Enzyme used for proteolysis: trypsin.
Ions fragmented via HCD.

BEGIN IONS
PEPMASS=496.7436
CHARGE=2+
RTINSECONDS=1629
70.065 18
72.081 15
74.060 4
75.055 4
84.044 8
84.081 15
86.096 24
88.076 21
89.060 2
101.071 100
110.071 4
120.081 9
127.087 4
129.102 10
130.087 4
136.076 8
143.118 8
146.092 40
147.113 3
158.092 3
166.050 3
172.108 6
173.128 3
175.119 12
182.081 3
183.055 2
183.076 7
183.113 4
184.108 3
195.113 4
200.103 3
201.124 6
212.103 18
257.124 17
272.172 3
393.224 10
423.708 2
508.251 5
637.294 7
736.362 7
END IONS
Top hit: (+57.02)-AQVEDAFR
Assignment confidence: favoured, 75%
Alternatives: none found
Neutral mass: 991.473 Da
Matched peaks: 101.071 (a_1) | 257.124 (b_2) | 72.081 (imm(V)) | 175.119 (y_1) | 393.224 (y_3) | 120.081 (imm(F)) | 84.044 (imm(E-H2O)) | 637.294 (y_5) | 736.362 (y_6) | 508.251 (y_4) | 158.092 (y_1-NH3) | 423.708 (y_7-H2O^2+)